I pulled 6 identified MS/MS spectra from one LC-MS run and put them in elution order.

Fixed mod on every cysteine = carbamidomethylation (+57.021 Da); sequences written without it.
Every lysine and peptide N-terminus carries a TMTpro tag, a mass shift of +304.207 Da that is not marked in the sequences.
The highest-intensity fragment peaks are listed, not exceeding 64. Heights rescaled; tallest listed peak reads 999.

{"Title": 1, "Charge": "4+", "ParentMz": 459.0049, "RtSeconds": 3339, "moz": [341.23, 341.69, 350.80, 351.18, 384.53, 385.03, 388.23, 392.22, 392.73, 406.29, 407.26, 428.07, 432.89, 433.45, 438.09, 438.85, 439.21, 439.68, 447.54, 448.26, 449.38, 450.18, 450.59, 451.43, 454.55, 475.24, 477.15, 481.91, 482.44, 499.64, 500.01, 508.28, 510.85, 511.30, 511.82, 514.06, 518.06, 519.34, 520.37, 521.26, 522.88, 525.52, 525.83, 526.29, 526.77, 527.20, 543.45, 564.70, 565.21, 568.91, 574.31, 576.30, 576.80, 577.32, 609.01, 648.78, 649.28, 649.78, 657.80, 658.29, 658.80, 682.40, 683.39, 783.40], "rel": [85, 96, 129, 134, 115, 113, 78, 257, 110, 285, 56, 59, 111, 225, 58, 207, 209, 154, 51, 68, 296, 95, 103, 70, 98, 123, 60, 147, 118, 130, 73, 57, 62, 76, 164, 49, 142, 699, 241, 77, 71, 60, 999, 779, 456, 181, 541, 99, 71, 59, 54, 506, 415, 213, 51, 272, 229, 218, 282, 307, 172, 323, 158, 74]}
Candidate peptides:
#1 TIYTPEHLVHYR (prob. 99%)
Calculated mass: 1831.9906 Da | Mass error: -0.0 ppm | Bond coverage: 6 of 11 | Observed mass: 1831.990 Da
Peaks accounted for:
- b1, 406.29
- b1 iso1, 407.26
- y3, 475.24
- b2, 519.34
- b2 iso1, 520.37
- y8²⁺, 525.83
- y4, 574.31
- y9²⁺, 576.30
- y10²⁺, 658.29
- b3, 682.40
- b3 iso1, 683.39
- b4, 783.40

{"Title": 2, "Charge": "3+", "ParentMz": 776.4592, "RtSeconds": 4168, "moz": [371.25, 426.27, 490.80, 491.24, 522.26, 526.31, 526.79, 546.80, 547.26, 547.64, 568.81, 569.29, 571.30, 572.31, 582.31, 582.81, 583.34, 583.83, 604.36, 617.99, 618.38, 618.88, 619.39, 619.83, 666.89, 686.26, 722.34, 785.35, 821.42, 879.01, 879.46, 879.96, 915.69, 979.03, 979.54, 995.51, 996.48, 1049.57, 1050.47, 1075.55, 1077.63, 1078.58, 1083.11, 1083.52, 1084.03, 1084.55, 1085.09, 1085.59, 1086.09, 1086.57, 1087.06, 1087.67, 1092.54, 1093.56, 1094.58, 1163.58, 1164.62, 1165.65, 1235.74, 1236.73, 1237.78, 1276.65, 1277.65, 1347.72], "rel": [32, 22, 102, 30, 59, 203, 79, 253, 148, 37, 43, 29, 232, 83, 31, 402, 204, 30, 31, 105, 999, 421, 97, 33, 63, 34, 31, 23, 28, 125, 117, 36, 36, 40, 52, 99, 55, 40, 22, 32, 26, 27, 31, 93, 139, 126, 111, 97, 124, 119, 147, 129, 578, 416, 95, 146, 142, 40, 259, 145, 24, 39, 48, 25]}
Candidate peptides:
#1 KNEALAPPLVDAEPVR (prob. 99%)
Calculated mass: 2326.3506 Da | Mass error: +2.2 ppm | Bond coverage: 10 of 15 | Observed mass: 2326.356 Da
Peaks accounted for:
- y3, 371.25
- b2²⁺, 426.27
- b3²⁺, 490.80
- b4²⁺, 526.31
- y10²⁺, 546.80
- y5, 571.30
- y5 iso1, 572.31
- y11²⁺, 582.31
- b5²⁺, 583.34
- b6²⁺, 618.38
- b7²⁺, 666.89
- y6, 686.26
- y7, 785.35
- b10²⁺, 821.42
- b11²⁺, 879.01
- b13²⁺, 979.03
- y9, 995.51
- y9 iso1, 996.48
- y10-NH3, 1075.55
- y10, 1092.54
- y10 iso1, 1093.56
- y11, 1163.58
- b6, 1235.74
- b6 iso1, 1236.73
- y12, 1276.65
- y13, 1347.72

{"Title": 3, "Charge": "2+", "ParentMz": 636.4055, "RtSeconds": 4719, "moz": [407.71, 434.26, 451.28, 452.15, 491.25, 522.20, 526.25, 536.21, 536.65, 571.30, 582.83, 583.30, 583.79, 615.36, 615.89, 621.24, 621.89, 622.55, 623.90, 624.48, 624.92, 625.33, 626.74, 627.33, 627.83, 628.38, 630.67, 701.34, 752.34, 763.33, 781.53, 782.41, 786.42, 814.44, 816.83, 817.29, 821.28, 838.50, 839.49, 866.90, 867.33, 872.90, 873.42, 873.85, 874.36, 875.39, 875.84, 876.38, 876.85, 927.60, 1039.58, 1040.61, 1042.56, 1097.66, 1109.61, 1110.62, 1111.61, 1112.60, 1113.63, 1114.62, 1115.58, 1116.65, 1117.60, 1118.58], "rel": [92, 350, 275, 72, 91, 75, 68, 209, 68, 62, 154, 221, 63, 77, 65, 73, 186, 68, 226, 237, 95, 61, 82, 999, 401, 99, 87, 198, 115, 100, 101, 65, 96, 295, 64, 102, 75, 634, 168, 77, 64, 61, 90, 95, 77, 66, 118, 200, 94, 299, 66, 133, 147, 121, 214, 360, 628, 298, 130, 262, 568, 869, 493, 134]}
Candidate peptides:
#1 EGPILILGR (prob. 99%)
Calculated mass: 1270.7934 Da | Mass error: +2.4 ppm | Bond coverage: 7 of 8 | Observed mass: 1270.796 Da
Peaks accounted for:
- b1, 434.26
- b2, 491.25
- p-H2O²⁺, 627.33
- b4, 701.34
- y7, 781.53
- y7 iso1, 782.41
- a5, 786.42
- b5, 814.44
- y8, 838.50
- y8 iso1, 839.49
- b6, 927.60
- b7, 1040.61
- b8, 1097.66

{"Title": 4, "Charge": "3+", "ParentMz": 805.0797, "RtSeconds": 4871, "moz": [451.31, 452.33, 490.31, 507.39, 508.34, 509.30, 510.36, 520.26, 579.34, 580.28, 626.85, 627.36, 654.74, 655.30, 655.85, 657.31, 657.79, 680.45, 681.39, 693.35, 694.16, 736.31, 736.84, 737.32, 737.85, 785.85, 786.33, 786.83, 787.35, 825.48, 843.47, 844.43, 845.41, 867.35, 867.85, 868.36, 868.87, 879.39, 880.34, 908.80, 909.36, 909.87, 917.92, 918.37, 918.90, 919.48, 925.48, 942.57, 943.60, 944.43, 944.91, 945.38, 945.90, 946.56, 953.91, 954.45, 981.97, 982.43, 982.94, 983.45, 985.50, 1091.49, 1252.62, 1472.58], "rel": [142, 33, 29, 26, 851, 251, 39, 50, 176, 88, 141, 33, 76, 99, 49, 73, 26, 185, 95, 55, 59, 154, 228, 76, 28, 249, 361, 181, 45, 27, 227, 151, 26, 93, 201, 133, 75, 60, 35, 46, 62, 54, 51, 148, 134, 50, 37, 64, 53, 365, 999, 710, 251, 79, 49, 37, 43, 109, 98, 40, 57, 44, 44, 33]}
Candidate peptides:
#1 GEADAMSLDGGYVYTAGK (prob. 90%)
Calculated mass: 2412.2128 Da | Mass error: +1.8 ppm | Bond coverage: 8 of 17 | Observed mass: 2412.217 Da
Peaks accounted for:
- y1, 451.31
- y1 iso1, 452.33
- y2-H2O, 490.31
- y2, 508.34
- y2 iso1, 509.30
- y3, 579.34
- y3 iso1, 580.28
- b11²⁺, 655.30
- y4, 680.45
- y4 iso1, 681.39
- b12²⁺, 736.31
- b13²⁺, 786.33
- y5-H2O, 825.48
- y5, 843.47
- y5 iso1, 844.43
- b14²⁺, 867.85
- b6, 879.39
- b6 iso1, 880.34
- b15²⁺, 918.37
- y6-NH3, 925.48
- y6, 942.57
- b16-H2O²⁺, 944.91
- b17²⁺, 982.43

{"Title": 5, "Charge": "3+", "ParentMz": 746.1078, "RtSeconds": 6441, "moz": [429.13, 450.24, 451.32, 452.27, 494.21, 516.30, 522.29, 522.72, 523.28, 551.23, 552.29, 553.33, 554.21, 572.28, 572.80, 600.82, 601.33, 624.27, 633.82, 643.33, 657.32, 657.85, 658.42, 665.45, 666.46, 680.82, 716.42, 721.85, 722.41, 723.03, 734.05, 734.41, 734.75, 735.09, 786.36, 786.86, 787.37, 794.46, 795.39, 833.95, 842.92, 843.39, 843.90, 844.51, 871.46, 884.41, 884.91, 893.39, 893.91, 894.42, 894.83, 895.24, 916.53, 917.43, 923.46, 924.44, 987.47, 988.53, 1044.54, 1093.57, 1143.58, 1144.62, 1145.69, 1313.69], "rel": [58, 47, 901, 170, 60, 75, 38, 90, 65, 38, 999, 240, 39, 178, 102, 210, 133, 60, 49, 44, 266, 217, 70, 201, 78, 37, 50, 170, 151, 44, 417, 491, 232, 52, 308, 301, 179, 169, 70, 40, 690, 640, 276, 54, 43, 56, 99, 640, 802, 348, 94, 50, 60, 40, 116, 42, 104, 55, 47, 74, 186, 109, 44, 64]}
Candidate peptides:
#1 VAGALAEAGVGLEEITK (prob. 99%)
Calculated mass: 2235.2971 Da | Mass error: +2.0 ppm | Bond coverage: 11 of 16 | Observed mass: 2235.302 Da
Peaks accounted for:
- y1, 451.32
- y1 iso1, 452.27
- b8²⁺, 494.21
- b9²⁺, 522.72
- y2, 552.29
- y2 iso1, 553.33
- b10²⁺, 572.28
- b11²⁺, 600.82
- b12²⁺, 657.32
- y3, 665.45
- y3 iso1, 666.46
- b5, 716.42
- b13²⁺, 721.85
- b14²⁺, 786.36
- y4, 794.46
- y4 iso1, 795.39
- b15-H2O²⁺, 833.95
- b15²⁺, 842.92
- b16-H2O²⁺, 884.41
- b16²⁺, 893.91
- b7, 916.53
- b7 iso1, 917.43
- y5, 923.46
- y5 iso1, 924.44
- b8, 987.47
- b8 iso1, 988.53
- b9, 1044.54
- y7, 1093.57
- b10, 1143.58
- b10 iso1, 1144.62
- b12, 1313.69

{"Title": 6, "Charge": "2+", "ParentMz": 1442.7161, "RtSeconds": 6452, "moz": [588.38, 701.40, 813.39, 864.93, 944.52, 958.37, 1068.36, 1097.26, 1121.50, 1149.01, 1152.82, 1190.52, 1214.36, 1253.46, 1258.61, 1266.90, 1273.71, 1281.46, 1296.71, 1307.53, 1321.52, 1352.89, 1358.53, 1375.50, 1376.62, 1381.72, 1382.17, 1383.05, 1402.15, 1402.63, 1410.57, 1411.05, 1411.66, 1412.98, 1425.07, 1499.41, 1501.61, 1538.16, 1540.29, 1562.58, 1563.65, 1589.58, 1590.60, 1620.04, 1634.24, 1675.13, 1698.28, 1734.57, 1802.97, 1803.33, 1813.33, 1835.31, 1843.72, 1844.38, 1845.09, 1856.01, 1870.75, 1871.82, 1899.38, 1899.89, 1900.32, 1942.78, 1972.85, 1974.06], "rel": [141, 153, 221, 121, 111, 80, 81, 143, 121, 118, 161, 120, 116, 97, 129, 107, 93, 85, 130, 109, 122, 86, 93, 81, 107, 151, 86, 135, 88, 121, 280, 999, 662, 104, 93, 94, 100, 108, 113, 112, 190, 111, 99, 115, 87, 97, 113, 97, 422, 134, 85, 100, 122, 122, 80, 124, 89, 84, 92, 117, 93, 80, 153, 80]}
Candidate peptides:
#1 ALVIGGEACM(ox)WGEYVDNTNLVPR (prob. 90%)
Calculated mass: 2883.4220 Da | Mass error: -1.5 ppm | Bond coverage: 7 of 22 | Observed mass: 2883.418 Da
Peaks accounted for:
- b3, 588.38
- b4, 701.40
- y7, 813.39
- b7, 944.52
- y20²⁺, 1149.01
- y10, 1190.52
- y12-H2O, 1358.53
- y12, 1376.62
- y13, 1562.58

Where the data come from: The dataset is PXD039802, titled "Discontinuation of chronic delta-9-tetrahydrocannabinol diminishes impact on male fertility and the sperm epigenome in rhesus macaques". Origin (species): Macaca mulatta. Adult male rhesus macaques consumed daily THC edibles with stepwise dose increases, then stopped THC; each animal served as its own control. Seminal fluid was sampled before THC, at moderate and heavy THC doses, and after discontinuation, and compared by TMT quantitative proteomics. For digestion, trypsin was used. MS used: Orbitrap Fusion. Fragment tolerance: 0.5 m/z.